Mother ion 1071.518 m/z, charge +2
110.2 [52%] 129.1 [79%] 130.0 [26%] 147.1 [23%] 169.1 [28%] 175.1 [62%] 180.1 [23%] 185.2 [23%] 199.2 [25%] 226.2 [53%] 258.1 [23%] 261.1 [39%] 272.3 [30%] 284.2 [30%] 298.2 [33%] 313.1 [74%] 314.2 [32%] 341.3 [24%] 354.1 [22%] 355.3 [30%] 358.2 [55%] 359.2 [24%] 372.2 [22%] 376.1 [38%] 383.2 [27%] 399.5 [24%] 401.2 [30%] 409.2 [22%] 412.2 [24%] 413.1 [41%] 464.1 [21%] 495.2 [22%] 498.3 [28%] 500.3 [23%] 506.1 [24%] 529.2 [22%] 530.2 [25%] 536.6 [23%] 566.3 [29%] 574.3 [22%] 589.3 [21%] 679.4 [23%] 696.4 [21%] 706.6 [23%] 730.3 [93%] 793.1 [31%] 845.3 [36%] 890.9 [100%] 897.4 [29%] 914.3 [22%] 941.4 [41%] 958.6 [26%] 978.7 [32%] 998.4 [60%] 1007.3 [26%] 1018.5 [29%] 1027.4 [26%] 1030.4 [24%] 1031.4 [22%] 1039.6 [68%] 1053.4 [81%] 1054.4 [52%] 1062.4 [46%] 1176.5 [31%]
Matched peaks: 175.1 is y1 | 845.3 is y7 | 958.6 is y8 | 1176.5 is y9 | 793.1 is y13²⁺ | 890.9 is y15²⁺ | 261.1 is b2 | 530.2 is a5 | 730.3 is y6 or b7 | 941.4 is y16²⁺ or y8-NH3 | 1062.4 is precursor-H2O²⁺ | 110.2 is imm. H
Assignment: LM[+15.9949]TPVDGHVW[+31.9898]LDGEQIQR (moderate)

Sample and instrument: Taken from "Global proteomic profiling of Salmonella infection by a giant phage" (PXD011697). Sampled organism(s): Salmonella phage SPN3US. The sample: material: cells; medium: M9CA medium with glucose. The digestion used trypsin. Analysis was carried out on Orbitrap Fusion Lumos. Low-resolution MS/MS; allow 0.5 m/z on fragment masses.